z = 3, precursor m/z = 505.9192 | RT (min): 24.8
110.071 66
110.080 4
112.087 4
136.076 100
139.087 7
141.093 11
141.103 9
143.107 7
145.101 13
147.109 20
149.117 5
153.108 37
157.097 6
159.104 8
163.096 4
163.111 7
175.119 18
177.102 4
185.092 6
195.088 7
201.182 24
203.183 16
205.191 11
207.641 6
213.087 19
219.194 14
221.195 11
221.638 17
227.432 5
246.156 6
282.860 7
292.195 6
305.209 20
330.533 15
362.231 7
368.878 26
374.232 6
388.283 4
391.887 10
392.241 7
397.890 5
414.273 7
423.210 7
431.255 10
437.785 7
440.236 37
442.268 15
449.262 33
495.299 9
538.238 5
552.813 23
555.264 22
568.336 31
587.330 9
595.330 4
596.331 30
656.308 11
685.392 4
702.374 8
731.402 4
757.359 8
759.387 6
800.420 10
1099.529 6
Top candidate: (+304.21)-SGFYTTN(+0.98)GHAR
Probability correct: 99%
PTMs: an iTRAQ 8-plex tag on the N-terminus and deamidation on N7
Molecular formula: C59[13C]7H98N19[15N]O21
Matched intensity: 48%
Bonds covered: 9 of 10
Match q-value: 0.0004
Measured neutral mass: 1514.736 Da
Order not shown by the fragments: G8-H9
Explained peaks:
110.071 66 immonium H
110.080 4 ?
112.087 4 immonium R-NH3
136.076 100 immonium Y
139.087 7 ?
141.093 11 ?
141.103 9 ?
143.107 7 ?
145.101 13 ?
147.109 20 ?
149.117 5 ?
153.108 37 ?
157.097 6 ?
159.104 8 ?
163.096 4 ?
163.111 7 ?
175.119 18 y1+
177.102 4 ?
185.092 6 ?
195.088 7 int. GH
201.182 24 ?
203.183 16 ?
205.191 11 ?
207.641 6 ?
213.087 19 ?
219.194 14 ?
221.195 11 ?
221.638 17 ?
227.432 5 ?
246.156 6 y2+
282.860 7 ?
292.195 6 ?
305.209 20 tag ion
330.533 15 ?
362.231 7 ?
368.878 26 ?
374.232 6 ?
388.283 4 ?
391.887 10 ?
392.241 7 b1+
397.890 5 ?
414.273 7 ?
423.210 7 y4-NH3+
431.255 10 b2-H2O+
437.785 7 ?
440.236 37 y4+
442.268 15 ?
449.262 33 b2+
495.299 9 ?
538.238 5 y5-NH3+
552.813 23 ?
555.264 22 y5+
568.336 31 a3+
587.330 9 ?
595.330 4 ?
596.331 30 b3+
656.308 11 y6+
685.392 4 ?
702.374 8 ?
731.402 4 a4+
757.359 8 y7+
759.387 6 b4+
800.420 10 ?
1099.529 6 ?

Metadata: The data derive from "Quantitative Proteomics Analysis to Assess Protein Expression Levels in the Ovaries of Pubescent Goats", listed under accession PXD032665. Material from Capra hircus was analysed. Experimental condition: strain: Anhui white goat; material: ovary; itraq mix: prepubertal and pubertal ovaries. Digestion: trypsin. The peptides were measured on Q Exactive HF.